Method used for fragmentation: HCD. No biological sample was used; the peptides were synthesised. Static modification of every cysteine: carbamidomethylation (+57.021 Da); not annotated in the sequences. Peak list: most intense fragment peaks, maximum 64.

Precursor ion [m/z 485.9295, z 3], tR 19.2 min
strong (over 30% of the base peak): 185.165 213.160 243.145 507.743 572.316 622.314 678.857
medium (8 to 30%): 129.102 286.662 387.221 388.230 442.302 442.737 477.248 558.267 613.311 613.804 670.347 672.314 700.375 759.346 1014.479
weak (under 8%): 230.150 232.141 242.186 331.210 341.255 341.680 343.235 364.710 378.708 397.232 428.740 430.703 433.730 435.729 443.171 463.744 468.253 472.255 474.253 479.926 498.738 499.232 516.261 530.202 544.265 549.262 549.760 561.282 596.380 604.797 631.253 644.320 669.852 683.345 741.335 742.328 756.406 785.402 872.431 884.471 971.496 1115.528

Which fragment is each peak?
185.17 -> a2 | 213.16 -> b2 | 230.15 -> int(KT) | 232.14 -> y2 | 242.19 -> int(LK) | 243.15 -> y5^2 | 286.66 -> y6^2 | 331.21 -> y3 | 341.26 -> b3 | 343.24 -> int(LKT) | 378.71 -> b7^2 | 388.23 -> y4 | 430.70 -> y8^2 | 433.73 -> b8-18^2 | 442.30 -> b4 | 442.74 -> b8^2 | 443.17 -> int(PGCQ) | 468.25 -> y5-17 | 477.25 -> b9-18^2 | 479.93 -> p-18^3 | 498.74 -> y10-18^2 | 499.23 -> y10-17^2 | 507.74 -> y10^2 | 530.20 -> int(PGCQS) | 549.26 -> y11-18^2 | 549.76 -> y11-17^2 | 558.27 -> y11^2 | 572.32 -> y6 | 596.38 -> b6 | 613.31 -> y12-18^2 | 613.80 -> y12-17^2 | 622.31 -> y12^2 | 669.85 -> y13-18^2 | 670.35 -> y13-17^2 | 678.86 -> y13^2 | 683.35 -> y7-17 | 700.38 -> y7 | 756.41 -> b7 | 884.47 -> b8 | 971.50 -> b9 | 1014.48 -> y10 | 1115.53 -> y11

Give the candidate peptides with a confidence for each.
1. VLKTPGCQSPGVGR, probability 0.99

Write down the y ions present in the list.
y2, y3, y4, y5, y6, y7, y8, y10, y11, y12 and y13.

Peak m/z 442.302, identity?
m/z 442.302 is labelled b4, which refers to the first 4 residues (VLKT), charge 1+.